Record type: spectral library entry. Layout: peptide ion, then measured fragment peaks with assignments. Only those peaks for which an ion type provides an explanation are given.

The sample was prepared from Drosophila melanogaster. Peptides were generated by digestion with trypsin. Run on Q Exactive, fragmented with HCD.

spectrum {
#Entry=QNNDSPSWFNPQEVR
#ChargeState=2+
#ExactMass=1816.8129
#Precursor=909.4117
mz         intensity  Ion
--------------------------------
101.071    21         a1
120.081    45         immonium F
159.092    14         immonium W
175.119    36         y1
225.098    15         b2-H2O
226.082    25         b2-NH3
243.109    23         b2
274.187    37         y2
340.123    20         b3-NH3
454.167    24         b4-H2O
455.151    19         b4-NH3
542.184    25         b5-NH3
628.341    87         y5
742.384    60         y6
889.454    60         y7
900.408    20         precursor-H2O²⁺
1075.531   30         y8
1162.568   19         y9
1259.616   100        y10
1346.647   29         y11
}
Estimated probability: 99%

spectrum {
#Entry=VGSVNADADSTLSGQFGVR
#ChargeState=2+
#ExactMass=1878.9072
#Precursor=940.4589
mz         intensity  Ion
--------------------------------
157.097    28         b2
158.092    14         y1-NH3
159.112    28         int SV-CO
169.097    21         int SV-H2O
175.119    43         y1
186.087    29         int NA
187.107    17         int SV
214.118    26         int VN
226.118    76         b3-H2O
244.128    71         b3
285.157    14         int VNA
301.113    14         int NAD
301.150    13         int SVN
325.185    29         b4-H2O
331.208    31         y3
358.172    16         int GSVN
440.213    48         b5-NH3
478.276    32         y4
511.250    20         b6-NH3
528.277    13         b6
663.356    48         y6
750.387    90         y7
863.472    47         y8
964.521    39         y9
1051.550   97         y10
1166.578   81         y11
1237.615   91         y12
1352.641   100        y13
1423.679   52         y14
1537.722   59         y15
}
Estimated probability: 99%

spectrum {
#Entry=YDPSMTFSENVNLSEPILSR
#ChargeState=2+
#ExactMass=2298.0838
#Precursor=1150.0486
mz         intensity  Ion
--------------------------------
136.075    30         immonium Y
157.097    20         int PS-CO
167.081    32         int PS-H2O
173.128    14         int LS-CO
175.119    20         y1
185.092    48         int PS
201.123    17         int LS
211.144    15         int PI
226.081    15         int EN-H2O
244.092    27         int EN
262.150    22         y2
298.119    25         int PSM-H2O
316.131    15         int PSM
375.234    23         y3
417.179    18         int PSMT
444.208    20         int NLSE
585.370    100        y5
714.418    20         y6
801.444    50         y7
914.532    19         y8
1028.571   63         y9
1127.640   20         y10
1241.685   33         y11
1370.730   17         y12
1457.755   54         y13
1604.827   27         y14
1705.880   25         y15
}
Estimated probability: 99%

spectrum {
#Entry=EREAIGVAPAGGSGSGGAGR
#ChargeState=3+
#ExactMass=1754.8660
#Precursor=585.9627
mz         intensity  Ion
--------------------------------
102.055    8          a1
129.066    12         int AG
141.102    43         int AP-CO
169.097    44         int AP
175.118    17         y1
186.087    8          int AGG
202.082    10         int GGS
226.118    20         int PAG
232.140    18         y2
417.220    17         y5
456.716    9          y12-H2O²⁺
465.723    57         y12²⁺
504.252    13         y6
561.273    32         y7
648.306    19         y8
656.335    53         b6
705.326    31         y9
727.409    33         a7
755.403    59         b7
762.347    100        y10
798.444    49         a8
826.440    91         b8
833.384    60         y11
930.436    56         y12
}
Estimated probability: 99%

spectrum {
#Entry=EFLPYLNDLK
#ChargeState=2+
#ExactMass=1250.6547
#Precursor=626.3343
mz         intensity  Ion
--------------------------------
102.055    10         a1
120.081    75         immonium F
129.102    38         y1-H2O
130.087    17         y1-NH3
136.076    30         immonium Y
147.113    31         y1
233.128    23         int PY-CO
249.123    100        a2
259.108    24         b2-H2O
260.197    21         y2
261.123    23         int PY
277.118    56         b2
343.162    13         int LND
431.738    19         y7²⁺
488.250    8          int PYLN
489.267    14         y4
602.351    23         y5
603.275    24         int PYLND
716.361    9          int PYLNDL
765.415    19         y6
862.468    61         y7
}
Estimated probability: 99%